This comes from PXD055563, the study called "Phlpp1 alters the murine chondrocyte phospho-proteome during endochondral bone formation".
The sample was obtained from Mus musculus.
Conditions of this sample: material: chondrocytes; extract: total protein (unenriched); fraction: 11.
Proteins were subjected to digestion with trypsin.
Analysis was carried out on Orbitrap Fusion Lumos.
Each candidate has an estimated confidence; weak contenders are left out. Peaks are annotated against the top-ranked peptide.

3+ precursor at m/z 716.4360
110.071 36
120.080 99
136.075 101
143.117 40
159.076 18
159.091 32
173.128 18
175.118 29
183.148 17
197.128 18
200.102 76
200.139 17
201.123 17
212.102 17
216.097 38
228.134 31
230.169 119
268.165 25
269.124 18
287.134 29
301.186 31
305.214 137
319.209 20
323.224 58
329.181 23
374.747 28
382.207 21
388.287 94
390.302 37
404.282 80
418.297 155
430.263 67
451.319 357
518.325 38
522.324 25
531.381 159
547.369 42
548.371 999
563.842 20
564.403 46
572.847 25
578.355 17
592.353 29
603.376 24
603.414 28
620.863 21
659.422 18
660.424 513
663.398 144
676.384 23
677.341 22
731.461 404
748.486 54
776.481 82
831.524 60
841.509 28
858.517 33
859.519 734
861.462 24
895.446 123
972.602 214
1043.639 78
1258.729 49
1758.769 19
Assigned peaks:
m/z 451.32: y1 +K[+304.2071]
m/z 548.37: y2 +P
m/z 663.40: y3 +D
m/z 776.48: y4 +I
m/z 418.30: b1 +[+304.2071]-L
m/z 531.38: b2 +L
m/z 660.42: b3 +E
m/z 731.46: b4 +A
m/z 859.52: b5 +Q
m/z 972.60: b6 +I
m/z 1043.64: b7 +A
m/z 1258.73: b10 +TGG
m/z 841.51: b5-H2O
m/z 390.30: a1
m/z 831.52: a5
m/z 159.08: internal TG
m/z 200.10: internal AQ
m/z 216.10: internal TGG
m/z 228.13: internal GGI
m/z 287.13: internal ATGG
m/z 329.18: internal TGGI
m/z 305.21: whole tag
Top candidate: [+304.2071]-LLEAQIATGGIIDPK[+304.2071]
Estimated confidence: very high
Matched intensity: 73% | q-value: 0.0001 | Organism: Mus musculus | Residues the ladder does not order: T8-G10